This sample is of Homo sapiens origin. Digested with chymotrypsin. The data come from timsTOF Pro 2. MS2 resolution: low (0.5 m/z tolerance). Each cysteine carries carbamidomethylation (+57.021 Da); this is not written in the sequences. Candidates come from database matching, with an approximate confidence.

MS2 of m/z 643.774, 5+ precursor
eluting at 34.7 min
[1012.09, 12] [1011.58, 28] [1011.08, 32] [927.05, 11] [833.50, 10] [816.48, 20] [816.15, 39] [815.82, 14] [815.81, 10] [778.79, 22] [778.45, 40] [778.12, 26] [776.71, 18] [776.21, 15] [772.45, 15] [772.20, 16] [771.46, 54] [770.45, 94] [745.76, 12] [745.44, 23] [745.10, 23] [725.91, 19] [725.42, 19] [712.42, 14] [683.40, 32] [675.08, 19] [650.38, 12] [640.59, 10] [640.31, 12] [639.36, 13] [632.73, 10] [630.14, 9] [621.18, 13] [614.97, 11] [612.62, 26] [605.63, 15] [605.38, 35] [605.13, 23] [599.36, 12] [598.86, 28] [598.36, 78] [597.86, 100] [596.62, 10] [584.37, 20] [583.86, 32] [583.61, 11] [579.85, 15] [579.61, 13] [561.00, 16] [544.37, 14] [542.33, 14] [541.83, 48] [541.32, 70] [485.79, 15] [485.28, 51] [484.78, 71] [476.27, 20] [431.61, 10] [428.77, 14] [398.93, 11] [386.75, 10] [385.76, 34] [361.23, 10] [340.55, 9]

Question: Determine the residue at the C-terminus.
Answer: Leucine or isoleucine, i.e. L/I.

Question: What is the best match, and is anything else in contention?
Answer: RDGRGALQNIIPASTGAAKAVGKVIPELNGKL, probability 99%

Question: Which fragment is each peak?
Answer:
* 597.86 = b11^2
* 770.45 = y7
* 484.78 = b9^2
* 541.32 = b10^2
* 771.46 = y7 isotope
* 385.76 = y7^2
* 683.40 = b21^3
* 1011.08 = y21^2
* 725.42 = b14^2
* 544.37 = y5
* 927.05 = y19^2

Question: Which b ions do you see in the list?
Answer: b9, b10, b11, b14 and b21.

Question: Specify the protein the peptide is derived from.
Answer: Glyceraldehyde-3-phosphate dehydrogenase (GAPDH, P04406), residues 197 to 228.

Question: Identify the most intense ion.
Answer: m/z 597.86: b11^2, the first 11 residues (RDGRGALQNII), charge 2+.

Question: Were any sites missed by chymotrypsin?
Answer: 2 (after L7 and L28).